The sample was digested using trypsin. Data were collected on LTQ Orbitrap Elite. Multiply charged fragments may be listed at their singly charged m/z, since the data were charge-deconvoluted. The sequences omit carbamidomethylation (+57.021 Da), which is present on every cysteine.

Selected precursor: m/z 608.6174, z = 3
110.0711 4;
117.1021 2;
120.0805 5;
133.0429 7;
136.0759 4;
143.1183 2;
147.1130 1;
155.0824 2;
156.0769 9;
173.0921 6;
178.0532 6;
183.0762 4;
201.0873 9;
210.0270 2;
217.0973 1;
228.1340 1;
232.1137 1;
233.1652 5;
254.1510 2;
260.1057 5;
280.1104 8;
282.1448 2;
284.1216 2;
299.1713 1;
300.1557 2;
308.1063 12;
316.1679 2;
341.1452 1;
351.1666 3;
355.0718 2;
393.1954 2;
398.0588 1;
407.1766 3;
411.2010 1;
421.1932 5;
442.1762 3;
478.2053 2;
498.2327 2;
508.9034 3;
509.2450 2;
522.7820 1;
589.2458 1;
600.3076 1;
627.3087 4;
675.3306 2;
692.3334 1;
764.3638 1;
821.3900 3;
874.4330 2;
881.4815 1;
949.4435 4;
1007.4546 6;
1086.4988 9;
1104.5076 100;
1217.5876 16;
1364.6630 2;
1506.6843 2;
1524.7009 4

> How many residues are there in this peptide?
It has 16 residues.

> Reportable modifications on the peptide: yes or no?
The answer is no.

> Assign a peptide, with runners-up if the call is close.
EAVCFIPGEGHTLQEH, probability 99%

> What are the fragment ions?
1104.5076 (y10), 1217.5876 (y11), 308.1063 (CF internal), 201.0873 (b2), 1086.4988 (y10-H2O), 156.0769 (y1), 280.1104 (CF-CO internal), 133.0429 (imm. C(cam)), 1007.4546 (y9), 173.0921 (a2), 421.1932 (CFI internal), 260.1057 (VC internal), 120.0805 (imm. F), 183.0762 (b2-H2O), 1524.7009 (y13), 110.0711 (imm. H), 627.3087 (y5), 407.1766 (VCF internal), 508.9034 (y13(3+)), 442.1762 (b4-H2O), 821.3900 (y7), 155.0824 (PG internal), 1364.6630 (y12), 282.1448 (b3-H2O), 1506.6843 (y13-H2O), 478.2053 (PGEGH internal), 300.1557 (b3), 232.1137 (VC-CO internal), 411.2010 (y7(2+)), 341.1452 (PGEG internal), 589.2458 (b5-H2O), 764.3638 (y6)